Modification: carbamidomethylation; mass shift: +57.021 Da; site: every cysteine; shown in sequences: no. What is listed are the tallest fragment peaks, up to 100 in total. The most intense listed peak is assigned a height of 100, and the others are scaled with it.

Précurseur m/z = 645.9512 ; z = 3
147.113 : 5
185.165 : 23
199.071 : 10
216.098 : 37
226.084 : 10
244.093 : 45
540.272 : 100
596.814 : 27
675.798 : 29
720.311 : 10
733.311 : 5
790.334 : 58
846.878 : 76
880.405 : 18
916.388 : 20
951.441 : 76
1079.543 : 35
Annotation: 147.113 (y1+ +K); 720.311 (y6+); 675.798 (y11++); 733.311 (y12++ +D); 790.334 (y13++ +N); 846.878 (y14++ +L); 244.093 (b2+ +NE); 226.084 (b2-H2O+); 216.098 (a2+)
What it could be:
* NELNDERVMDSNDQEK [90%]
Modified residues: none
Elemental formula: C75H122N24O34S
Monoisotopic mass: 1934.8276 Da
Share of listed intensity explained: 47%
Taxon: Pseudomonas putida
Order not fixed by the main ion series: N1-E2, E6-D10, S11-E15

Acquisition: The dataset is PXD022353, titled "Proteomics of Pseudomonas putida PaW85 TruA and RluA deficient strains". Source species: Pseudomonas putida KT2440. Recorded for this sample: strain: PaW85 (KT2440 isogenic); material: whole cells; genotype: rluA deletion; medium: M9 glucose + casamino acids; time: mid-log phase. The proteins underwent trypsin digestion. The experiment used LTQ Orbitrap XL as its mass spectrometer.